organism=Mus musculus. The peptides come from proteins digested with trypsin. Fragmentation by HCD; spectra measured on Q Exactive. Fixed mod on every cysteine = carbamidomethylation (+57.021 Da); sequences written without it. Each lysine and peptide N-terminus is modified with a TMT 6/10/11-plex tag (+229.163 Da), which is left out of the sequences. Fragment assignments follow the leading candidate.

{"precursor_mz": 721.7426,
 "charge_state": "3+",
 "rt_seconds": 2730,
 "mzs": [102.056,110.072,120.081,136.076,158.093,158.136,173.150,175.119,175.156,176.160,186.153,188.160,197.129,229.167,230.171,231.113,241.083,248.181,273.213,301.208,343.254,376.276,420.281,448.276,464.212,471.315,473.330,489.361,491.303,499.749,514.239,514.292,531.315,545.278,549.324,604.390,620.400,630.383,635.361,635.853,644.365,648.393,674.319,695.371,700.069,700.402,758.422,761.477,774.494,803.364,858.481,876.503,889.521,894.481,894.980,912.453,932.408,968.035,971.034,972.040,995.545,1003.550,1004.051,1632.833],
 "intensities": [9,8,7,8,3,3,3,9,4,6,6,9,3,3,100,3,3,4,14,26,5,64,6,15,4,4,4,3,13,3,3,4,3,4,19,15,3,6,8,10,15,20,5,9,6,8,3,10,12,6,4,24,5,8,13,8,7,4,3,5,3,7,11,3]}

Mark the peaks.
cleaved tag	230.171
y1	376.276
b1	301.208
b6	876.503
b4	648.393
b3	549.324
y9^2+	644.365
b2	448.276
y3	604.390
a1	273.213
b14^2+ isotope	894.980
y2	491.303
y5	774.494
b5	761.477
y9-NH3^2+	635.853
b10^2+	695.371
y9-H2O^2+	635.361
b14^2+	894.481
immonium F	120.081
b4-H2O	630.383
a2	420.281
y6	889.521
y13^2+	858.481
a4	620.400
b3-H2O	531.315
y11^2+	758.422
DQNR internal	514.239

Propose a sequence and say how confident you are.
AFTVIDQNRDGIIDK [0.99]

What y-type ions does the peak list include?
y1, y2, y3, y5, y6, y9, y11 and y13.

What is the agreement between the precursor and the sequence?
Compared with the calculated m/z (721.7440), the error amounts to -1.9 ppm.

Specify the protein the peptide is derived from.
Myosin regulatory light chain 11 (Myl11, P97457), residues 33 to 47; the same sequence is also encoded elsewhere (other genes: 1).

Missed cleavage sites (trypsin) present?
1, located after R9.